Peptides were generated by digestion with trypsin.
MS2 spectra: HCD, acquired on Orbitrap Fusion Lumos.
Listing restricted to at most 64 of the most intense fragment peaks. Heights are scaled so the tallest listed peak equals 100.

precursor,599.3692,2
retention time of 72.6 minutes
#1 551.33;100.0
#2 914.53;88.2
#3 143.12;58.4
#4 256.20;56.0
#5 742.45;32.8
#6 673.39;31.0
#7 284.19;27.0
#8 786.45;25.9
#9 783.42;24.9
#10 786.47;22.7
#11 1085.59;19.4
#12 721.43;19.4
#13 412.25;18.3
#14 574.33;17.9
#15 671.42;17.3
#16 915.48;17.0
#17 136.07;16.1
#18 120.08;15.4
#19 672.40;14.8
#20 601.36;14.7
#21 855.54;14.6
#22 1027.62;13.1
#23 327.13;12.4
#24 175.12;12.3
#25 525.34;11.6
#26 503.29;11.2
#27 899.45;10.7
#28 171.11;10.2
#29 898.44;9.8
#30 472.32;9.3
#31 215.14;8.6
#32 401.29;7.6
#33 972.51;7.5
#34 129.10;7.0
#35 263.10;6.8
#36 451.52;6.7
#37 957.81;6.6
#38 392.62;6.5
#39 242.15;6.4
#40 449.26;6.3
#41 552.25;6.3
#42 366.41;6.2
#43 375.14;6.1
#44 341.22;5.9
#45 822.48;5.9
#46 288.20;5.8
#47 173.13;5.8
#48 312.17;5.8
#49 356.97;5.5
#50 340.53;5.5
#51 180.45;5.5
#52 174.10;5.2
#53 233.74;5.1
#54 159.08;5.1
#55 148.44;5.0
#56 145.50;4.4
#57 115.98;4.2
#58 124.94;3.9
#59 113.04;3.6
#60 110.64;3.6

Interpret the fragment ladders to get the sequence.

In neutral form, the 2+ precursor at m/z 599.3692 has a mass of 1196.724 Da.

From a start of water plus a proton (19.018), the y ions read from the C-terminal end:
y1 175.12: +156.10 = R
y 503.29: +328.17 = a stretch of undetermined residues
y 574.33: +71.04 = A
y 673.39: +99.06 = V
y 786.47: +113.08 = L/I
y 914.53: +128.06 = Q
y 1027.62: +113.09 = L/I
Last y ion to whole peptide (MH+): 170.11 = L/I with the terminal +57.02

Reading the b ions from the N-terminus, with a proton (1.007) as the start:
b1 171.11: +170.10 = L/I with the terminal +57.02
b2 284.19: +113.08 = L/I
b3 412.25: +128.06 = Q
b4 525.34: +113.09 = L/I

So far the sequence reads (cam)-LLQLVA[gap 328.17]R, with masses in place of the unread parts. L stands for leucine or isoleucine, which have the same mass.

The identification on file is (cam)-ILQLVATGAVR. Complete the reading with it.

TGAV accounts for the 328.17 gap (calc. 328.175).
Its calculated mass is 1196.724 Da, and the precursor gives 1196.724.

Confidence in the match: 85%
Assigned peaks: 143.12 -> a1; 159.08 -> int(TG); 171.11 -> b1; 175.12 -> y1; 242.15 -> int(LQ); 256.20 -> a2; 284.19 -> b2; 341.22 -> int(QLV); 412.25 -> b3; 503.29 -> y5; 525.34 -> b4; 574.33 -> y6; 673.39 -> y7; 786.47 -> y8; 914.53 -> y9; 1027.62 -> y10